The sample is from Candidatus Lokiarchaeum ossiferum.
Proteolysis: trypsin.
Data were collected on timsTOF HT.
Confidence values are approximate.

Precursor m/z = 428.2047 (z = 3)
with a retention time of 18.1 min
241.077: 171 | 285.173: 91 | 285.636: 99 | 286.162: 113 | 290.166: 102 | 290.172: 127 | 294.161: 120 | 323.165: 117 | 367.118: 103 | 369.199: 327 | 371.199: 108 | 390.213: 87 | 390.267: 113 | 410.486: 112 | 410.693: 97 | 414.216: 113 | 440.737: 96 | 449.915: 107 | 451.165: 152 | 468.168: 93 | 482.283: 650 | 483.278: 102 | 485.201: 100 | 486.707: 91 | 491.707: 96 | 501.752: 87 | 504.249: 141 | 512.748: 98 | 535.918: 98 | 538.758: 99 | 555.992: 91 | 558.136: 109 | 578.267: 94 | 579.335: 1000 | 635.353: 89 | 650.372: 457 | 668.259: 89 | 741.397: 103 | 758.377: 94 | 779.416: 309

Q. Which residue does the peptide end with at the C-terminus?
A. Arginine, symbol R.

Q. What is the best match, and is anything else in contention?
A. {"EEGSTEAPLGHR": "confident"}

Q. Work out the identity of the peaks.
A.
- y3, 369.199
- y4, 482.283
- y5, 579.335
- y5 2+, 290.172
- y6, 650.372
- y7, 779.416
- y7 2+, 390.213
- y8 2+, 440.737
- y10-NH3 2+, 504.249

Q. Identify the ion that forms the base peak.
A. Identity of m/z 579.335: y5 - the last 5 residues (PLGHR), charge 1+.

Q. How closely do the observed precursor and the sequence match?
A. Theoretical m/z 428.2056; mass error -2.1 ppm.

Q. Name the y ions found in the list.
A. y3, y4, y5, y6, y7 and y8.